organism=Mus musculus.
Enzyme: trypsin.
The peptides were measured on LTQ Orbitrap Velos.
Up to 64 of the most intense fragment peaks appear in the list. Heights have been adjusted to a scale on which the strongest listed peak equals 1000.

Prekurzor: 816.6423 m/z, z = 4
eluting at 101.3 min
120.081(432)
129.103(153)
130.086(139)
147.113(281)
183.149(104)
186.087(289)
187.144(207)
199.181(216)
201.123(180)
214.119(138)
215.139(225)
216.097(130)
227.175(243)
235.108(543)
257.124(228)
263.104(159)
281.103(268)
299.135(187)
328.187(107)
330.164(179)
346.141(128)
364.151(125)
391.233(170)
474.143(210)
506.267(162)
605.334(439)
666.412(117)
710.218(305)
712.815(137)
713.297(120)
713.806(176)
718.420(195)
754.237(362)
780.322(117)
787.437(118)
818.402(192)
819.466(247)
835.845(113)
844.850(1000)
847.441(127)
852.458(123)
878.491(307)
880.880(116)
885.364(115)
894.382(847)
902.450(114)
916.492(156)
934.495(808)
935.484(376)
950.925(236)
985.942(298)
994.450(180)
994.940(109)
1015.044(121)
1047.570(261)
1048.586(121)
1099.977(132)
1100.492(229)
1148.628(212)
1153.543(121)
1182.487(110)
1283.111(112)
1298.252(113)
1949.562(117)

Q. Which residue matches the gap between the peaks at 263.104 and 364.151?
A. The peaks are 101.047 apart, matching threonine (T) with residue mass 101.048.

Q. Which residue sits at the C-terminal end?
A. Lysine (K)

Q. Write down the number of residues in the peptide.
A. Its length is 29 residues.

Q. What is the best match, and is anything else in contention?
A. N(deam)FTAADWGHSRDAEEVISQTIDTIVDMIK (prob. 98%)

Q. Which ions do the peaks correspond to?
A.
120.08  F immonium
129.10  y1-H2O
130.09  y1-NH3
147.11  y1
187.14  internal TI-CO
201.12  internal IS
215.14  internal TI
216.10  internal SQ
235.11  a2
263.10  b2
328.19  internal IVD
330.16  internal TID
346.14  b3-H2O
364.15  b3
391.23  y3
506.27  y4
605.33  y5
718.42  y6
780.32  b14^2
819.47  y7
835.85  b15-H2O^2
844.85  b15^2
894.38  b16^2
916.49  y8-H2O
934.50  y8
950.93  b17^2
985.94  b18-NH3^2
994.45  b18^2
1047.57  y9
1099.98  b20-H2O^2
1100.49  b20-NH3^2
1148.63  y10

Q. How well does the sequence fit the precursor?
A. The calculated value is m/z 816.6436, and the resulting error is -1.6 ppm.